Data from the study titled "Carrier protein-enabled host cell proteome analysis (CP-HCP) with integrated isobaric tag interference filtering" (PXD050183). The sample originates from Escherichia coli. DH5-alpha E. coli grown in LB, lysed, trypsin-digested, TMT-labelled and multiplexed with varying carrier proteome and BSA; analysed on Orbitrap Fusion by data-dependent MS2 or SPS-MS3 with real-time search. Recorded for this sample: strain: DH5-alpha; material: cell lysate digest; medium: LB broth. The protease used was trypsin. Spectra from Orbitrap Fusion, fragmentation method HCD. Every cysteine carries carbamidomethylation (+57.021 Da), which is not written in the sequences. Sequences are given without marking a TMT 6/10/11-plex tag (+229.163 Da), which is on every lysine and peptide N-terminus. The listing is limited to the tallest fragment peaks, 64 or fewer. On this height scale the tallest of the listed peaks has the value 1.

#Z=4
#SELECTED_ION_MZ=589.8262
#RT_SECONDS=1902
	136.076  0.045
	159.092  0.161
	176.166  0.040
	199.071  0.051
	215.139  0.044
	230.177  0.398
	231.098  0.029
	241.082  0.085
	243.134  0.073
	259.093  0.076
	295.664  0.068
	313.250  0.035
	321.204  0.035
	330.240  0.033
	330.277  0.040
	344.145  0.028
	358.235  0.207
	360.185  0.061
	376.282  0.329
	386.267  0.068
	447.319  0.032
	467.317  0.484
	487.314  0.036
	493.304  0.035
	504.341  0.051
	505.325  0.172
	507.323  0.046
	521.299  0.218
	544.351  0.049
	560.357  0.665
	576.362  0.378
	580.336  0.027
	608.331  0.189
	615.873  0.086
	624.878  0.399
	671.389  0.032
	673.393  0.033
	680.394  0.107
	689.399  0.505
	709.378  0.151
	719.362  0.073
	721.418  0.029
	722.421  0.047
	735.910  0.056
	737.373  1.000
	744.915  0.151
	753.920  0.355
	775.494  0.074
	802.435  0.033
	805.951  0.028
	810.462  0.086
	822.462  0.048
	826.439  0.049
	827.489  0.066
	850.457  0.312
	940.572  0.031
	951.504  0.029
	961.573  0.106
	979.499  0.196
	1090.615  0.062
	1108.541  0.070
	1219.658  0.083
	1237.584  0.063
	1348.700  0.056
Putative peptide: QYSELEEEWKAEK 0.99
Monoisotopic mass: 2355.2567 Da | Bonds covered: 12 of 12 | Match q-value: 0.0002 | From protein: Chaperone protein ClpB (clpB, P63285) | Position in protein: 454-466 | Taxon: Escherichia coli | Order not fixed by the main ion series: none
Fragment annotation:
136.076,imm(Y)
159.092,imm(W)
330.240,a1
358.235,b1
376.282,y1
467.317,y4++
487.314,y2-H2O
493.304,a2
505.325,y2
521.299,b2
544.351,internal-WK
560.357,y5++
576.362,y3
580.336,a3
608.331,b3
615.873,y6-H2O++
624.878,y6++
673.393,internal-EWK
680.394,y7-H2O++
689.399,y7++
709.378,a4
719.362,b4-H2O
737.373,b4
744.915,y8-H2O++
753.920,y8++
802.435,internal-EEWK
810.462,y9++
822.462,a5
850.457,b5
951.504,a6
979.499,b6
1108.541,b7
1237.584,b8